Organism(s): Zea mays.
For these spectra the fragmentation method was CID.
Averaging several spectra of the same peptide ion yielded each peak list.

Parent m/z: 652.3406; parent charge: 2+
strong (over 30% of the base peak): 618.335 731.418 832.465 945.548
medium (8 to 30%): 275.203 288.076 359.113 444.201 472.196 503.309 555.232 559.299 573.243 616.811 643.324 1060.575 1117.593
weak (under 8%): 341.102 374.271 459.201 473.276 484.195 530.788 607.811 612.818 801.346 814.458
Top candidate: ADGDLTIDEVKK
Conf.: secure, 99%
Modifications: none
Elemental formula: C55H94N14O22
Theoretical neutral mass: 1302.6667 Da
Share of listed intensity explained: 97%
Cleavages seen: 10 of 11
Order taken from the database: none
Annotated peaks: y2+ 275.203; y3+ 374.271; y4+ 503.309; y5+ 618.335; y6+ 731.418; y7+ 832.465; y8+ 945.548; y8++ 473.276; y9+ 1060.575; y9++ 530.788; y10+ 1117.593; y10++ 559.299; y11++ 616.811; b4+ 359.113; b5+ 472.196; b6+ 573.243; b8+ 801.346; y7-H2O+ 814.458; y11-H2O++ 607.811; b4-H2O+ 341.102; b6-H2O+ 555.232; a5+ 444.201; prec-H2O++ 643.324; int. DGD 288.076; int. TIDE 459.201